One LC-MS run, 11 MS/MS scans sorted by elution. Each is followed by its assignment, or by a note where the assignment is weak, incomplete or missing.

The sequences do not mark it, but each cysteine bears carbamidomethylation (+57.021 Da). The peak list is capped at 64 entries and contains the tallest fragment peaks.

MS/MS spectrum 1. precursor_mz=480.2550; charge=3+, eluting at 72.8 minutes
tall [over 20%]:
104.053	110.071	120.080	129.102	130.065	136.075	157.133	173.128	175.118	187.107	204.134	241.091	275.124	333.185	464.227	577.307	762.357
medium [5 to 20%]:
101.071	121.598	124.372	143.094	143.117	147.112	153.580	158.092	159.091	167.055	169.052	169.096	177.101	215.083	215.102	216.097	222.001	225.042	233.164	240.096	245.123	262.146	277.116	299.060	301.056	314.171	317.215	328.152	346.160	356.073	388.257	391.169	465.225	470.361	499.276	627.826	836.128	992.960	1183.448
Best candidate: VSQFAVASALMASR via the M+1 peak (probable, 90%)
Modifications: none; Explained intensity: 35%; Stretches of unproven order: V1-S2, Q3-A9
Labelled peaks:
- 120.080: Imm-F
- 464.227: y4
- 175.118: y1
- 187.107: b2
- 104.053: Imm-M
- 333.185: y3
- 577.307: y5
- 101.071: Imm-Q
- 262.146: y2
- 169.096: b2-H2O
- 245.123: y2-NH3
- 158.092: y1-NH3

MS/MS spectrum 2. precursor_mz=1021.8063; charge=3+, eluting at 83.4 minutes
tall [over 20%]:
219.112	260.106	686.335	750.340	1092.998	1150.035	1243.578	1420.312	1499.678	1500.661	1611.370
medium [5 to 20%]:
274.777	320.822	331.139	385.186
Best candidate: FAMQVGMLPLTGTTDPQHMKEDLECGR via the M+1 peak (possible, 60%)
Labelled peaks:
- 1499.678: y12
- 1092.998: y19++
- 260.106: internal MQ
- 219.112: b2
- 750.340: y12++
- 1243.578: y22++

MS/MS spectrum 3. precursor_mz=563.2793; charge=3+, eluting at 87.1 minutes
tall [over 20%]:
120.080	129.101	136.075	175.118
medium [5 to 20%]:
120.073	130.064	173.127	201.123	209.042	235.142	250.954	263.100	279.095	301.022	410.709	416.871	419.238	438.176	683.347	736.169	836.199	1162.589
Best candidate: FDYVSLAAHYTPFR via the M+1 peak (probable, 90%)
Modifications: none; Explained intensity: 67%; Stretches of unproven order: F1-D2, Y3-V4, S5-A8, Y10-T11, P12-F13
Labelled peaks:
- 120.080: Imm-F
- 136.075: Imm-Y
- 175.118: y1
- 410.709: y6++
- 173.127: internal SL-CO
- 1162.589: y10
- 683.347: y5
- 279.095: internal DY
- 263.100: b2
- 419.238: y3
- 201.123: internal SL

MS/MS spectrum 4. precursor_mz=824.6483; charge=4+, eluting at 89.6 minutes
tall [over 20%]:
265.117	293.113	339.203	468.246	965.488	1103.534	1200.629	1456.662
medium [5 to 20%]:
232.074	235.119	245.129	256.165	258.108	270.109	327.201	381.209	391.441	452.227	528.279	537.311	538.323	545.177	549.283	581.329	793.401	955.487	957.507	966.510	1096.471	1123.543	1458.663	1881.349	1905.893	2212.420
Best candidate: YEMAITPHSAGVPLQELGFEAQMHQFYAK via the M+2 peak (possible, 60%)
Labelled peaks:
- 265.117: a2
- 293.113: b2
- 339.203: internal PLQ
- 1456.662: y12
- 468.246: internal PLQE
- 1123.543: y9
- 793.401: y6
- 381.209: y3
- 581.329: internal PLQEL
- 528.279: y4

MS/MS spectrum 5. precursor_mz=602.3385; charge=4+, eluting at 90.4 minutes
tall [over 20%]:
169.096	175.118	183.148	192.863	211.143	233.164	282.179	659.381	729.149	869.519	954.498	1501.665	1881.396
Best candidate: KLVDIGCPAVMPLAAPIGSGLGIR via the M+1 peak (possible, 60%)
Labelled peaks:
- 659.381: y7
- 175.118: y1
- 282.179: internal PLA
- 869.519: y9
- 954.498: b9

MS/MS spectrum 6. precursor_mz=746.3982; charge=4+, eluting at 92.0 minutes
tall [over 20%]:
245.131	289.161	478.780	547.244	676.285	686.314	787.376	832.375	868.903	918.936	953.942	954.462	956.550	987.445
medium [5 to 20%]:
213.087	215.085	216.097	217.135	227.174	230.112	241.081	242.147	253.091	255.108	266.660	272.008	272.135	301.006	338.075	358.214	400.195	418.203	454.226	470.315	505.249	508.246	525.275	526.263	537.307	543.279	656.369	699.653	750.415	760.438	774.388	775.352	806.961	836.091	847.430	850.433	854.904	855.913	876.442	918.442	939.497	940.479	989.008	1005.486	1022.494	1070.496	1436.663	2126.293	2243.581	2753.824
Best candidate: QEITAIAENVAQTIGSGAATVPVGPTTTKR via the M+1 peak (possible, 40%); alternatively QEITAIAEN[Deamidated]VAQTIGSGAATVPVGPTTTKR (unlikely, 15%)
Either deamidation, or the instrument picked a heavier isotope.
Labelled peaks for the first candidate:
- 956.550: y9
- 478.780: y9++
- 656.369: b6
- 543.279: b5
- 760.438: y7
- 806.961: y17++
- 750.415: y16++
- 454.226: b4-H2O
- 241.081: b2-NH3
- 525.275: b5-H2O
- 230.112: a2

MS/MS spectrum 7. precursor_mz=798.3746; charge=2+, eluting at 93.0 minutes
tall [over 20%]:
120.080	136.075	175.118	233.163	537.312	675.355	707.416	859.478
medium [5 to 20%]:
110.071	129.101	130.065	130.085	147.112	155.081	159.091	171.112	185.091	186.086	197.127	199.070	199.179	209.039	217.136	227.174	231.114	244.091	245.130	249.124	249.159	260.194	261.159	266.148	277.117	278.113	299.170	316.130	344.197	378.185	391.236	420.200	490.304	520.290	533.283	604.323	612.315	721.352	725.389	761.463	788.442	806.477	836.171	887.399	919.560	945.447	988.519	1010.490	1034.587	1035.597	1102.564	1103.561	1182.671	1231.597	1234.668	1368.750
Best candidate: ESFENEAIAALMNR via the M+1 peak (confident, 99%)
Modifications: none; Explained intensity: 33%; Stretches of unproven order: E1-F3, M12-N13
Labelled peaks:
- 120.080: Imm-F
- 675.355: y6
- 859.478: y8
- 175.118: y1
- 788.442: y7
- 604.323: y5
- 1103.561: y10 M+1
- 1102.564: y10
- 533.283: y4
- 988.519: y9
- 199.070: b2-H2O
- 1231.597: y11
- 420.200: y3

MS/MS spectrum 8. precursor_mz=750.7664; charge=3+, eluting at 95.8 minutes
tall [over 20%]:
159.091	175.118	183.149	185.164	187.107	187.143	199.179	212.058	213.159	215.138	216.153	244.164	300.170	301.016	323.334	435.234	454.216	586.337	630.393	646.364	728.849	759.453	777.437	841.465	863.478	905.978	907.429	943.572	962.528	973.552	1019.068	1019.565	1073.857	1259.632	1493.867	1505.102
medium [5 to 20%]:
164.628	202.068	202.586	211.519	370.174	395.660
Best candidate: LVLLEQPVVREDLDSLAAIR via the M+1 peak (probable, 90%)
Modifications: none; Explained intensity: 36%; Stretches of unproven order: L1-V2, P7-D14, S15-I19
Labelled peaks:
- 185.164: a2
- 213.159: b2
- 1019.565: y18++ M+1
- 777.437: y14++
- 905.978: y16++
- 175.118: y1
- 962.528: y17++
- 1019.068: y18++
- 841.465: y15++
- 630.393: y6

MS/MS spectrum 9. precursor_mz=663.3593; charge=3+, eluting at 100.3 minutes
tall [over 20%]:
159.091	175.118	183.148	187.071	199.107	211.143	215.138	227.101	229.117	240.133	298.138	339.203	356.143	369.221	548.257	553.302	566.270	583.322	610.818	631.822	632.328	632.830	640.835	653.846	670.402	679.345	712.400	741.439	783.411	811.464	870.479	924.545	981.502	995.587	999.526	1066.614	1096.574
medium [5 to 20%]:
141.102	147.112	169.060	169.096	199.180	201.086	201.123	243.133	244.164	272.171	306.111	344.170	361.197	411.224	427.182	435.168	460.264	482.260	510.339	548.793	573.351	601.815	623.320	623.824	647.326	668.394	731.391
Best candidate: LISM[Oxidation]AFLVPEEAPLVWR via the M+1 peak (confident, 99%)
Modifications: oxidation on M4; Explained intensity: 38%; Stretches of unproven order: L1-F6, L7-V8
Labelled peaks:
- 670.402: y5
- 175.118: y1
- 1096.574: y9
- 159.091: Imm-W
- 870.479: y7
- 741.439: y6
- 356.143: internal PEE
- 298.138: internal EAP
- 679.345: b6
- 999.526: y8
- 981.502: y8-H2O
- 548.793: y9++
- 460.264: y3
- 306.111: internal SM[Oxidation]A
- 411.224: internal EAPL
- 427.182: internal PEEA
- 361.197: y2
- 199.180: a2
- 573.351: y4
- 344.170: y2-NH3

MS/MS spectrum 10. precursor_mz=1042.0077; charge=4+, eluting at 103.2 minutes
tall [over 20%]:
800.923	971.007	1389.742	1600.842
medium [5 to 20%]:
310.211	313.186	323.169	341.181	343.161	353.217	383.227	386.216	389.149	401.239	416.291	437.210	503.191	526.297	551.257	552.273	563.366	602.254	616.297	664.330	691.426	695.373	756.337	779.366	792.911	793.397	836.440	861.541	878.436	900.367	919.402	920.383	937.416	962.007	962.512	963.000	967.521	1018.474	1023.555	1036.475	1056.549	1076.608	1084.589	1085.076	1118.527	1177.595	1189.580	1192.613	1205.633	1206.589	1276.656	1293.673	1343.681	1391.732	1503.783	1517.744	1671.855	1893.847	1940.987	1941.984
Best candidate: DLCNVATYVVAVGDCATWGGIPATAPNPSESQGLQFLKR via the M+2 peak (confident, 99%)
Modifications: only the fixed ones; Explained intensity: 65%; Stretches of unproven order: D1-C3, A6-Y8, V10-A11, V12-D14, C15-T17, G19-I21, P22-T24, P28-E30, S31-Q32, G33-L34, L37-R39
Labelled peaks:
- 971.007: y18++
- 1600.842: y14
- 800.923: y14++
- 1389.742: y12
- 602.254: b5
- 1084.589: y21++
- 695.373: y12++
- 962.512: y18-NH3++
- 1036.475: b9
- 341.181: internal PATA
- 552.273: internal PATAPN
- 1076.608: y9
- 836.440: y15++
- 1941.984: y18 M+1
- 919.402: b8-H2O
- 1671.855: y15
- 383.227: internal IPAT
- 389.149: b3
- 1206.589: b11
- 1177.595: y22++
- 1940.987: y18
- 503.191: b4
- 1118.527: b10-NH3
- 920.383: b8-NH3
- 1018.474: b9-H2O
- 937.416: b8
- 1503.783: y13
- 343.161: internal AVGD
- 861.541: y7
- 756.337: b7-H2O
- 1343.681: y25++
- 563.366: y4
- 691.426: y5
- 416.291: y3
- 962.007: y18-H2O++

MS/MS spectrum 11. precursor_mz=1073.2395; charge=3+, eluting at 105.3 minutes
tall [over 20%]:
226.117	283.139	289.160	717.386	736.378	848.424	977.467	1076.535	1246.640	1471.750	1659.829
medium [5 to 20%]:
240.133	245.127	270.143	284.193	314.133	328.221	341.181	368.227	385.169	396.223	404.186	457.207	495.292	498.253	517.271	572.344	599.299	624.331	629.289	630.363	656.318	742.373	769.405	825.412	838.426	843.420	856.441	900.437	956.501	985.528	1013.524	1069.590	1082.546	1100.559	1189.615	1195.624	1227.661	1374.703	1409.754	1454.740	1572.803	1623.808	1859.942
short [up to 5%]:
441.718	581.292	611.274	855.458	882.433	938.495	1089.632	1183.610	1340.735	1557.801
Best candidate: TLLPFP[Oxidation]DTAITGLSISTPQGIVEMSLLDGGR via the M+2 peak (likely, 65%); alternatively TLLPFPDTAITGLSISTP[Oxidation]QGIVEMSLLDGGR via the M+2 peak (unlikely, 20%); alternatively TLLP[Oxidation]FPDTAITGLSISTPQGIVEMSLLDGGR via the M+2 peak (unlikely, 5%)
The peaks do not settle the modification site.
Labelled peaks for the first candidate:
- 1471.750: y14
- 289.160: y3
- 1076.535: y10
- 977.467: y9
- 1246.640: y12
- 736.378: y14++
- 848.424: y8
- 1659.829: y16
- 226.117: internal PQ
- 283.139: internal PQG
- 717.386: y7
- 404.186: y4
- 396.223: internal PQGI
- 328.221: b3
- 517.271: y5
- 245.127: internal PF
- 1572.803: y15
- 1189.615: y11
- 495.292: internal PQGIV
- 624.331: internal PQGIVE
- 1374.703: y13
- 1859.942: y18
- 572.344: b5

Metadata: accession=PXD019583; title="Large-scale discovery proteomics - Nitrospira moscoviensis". Biological source: Nitrospira moscoviensis. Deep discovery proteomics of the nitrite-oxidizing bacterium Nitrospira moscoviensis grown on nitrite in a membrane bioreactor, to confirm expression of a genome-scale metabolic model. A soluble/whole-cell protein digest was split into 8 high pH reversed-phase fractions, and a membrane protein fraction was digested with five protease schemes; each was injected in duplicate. Proteolysis: trypsin. Mass spectrometer used: Q Exactive.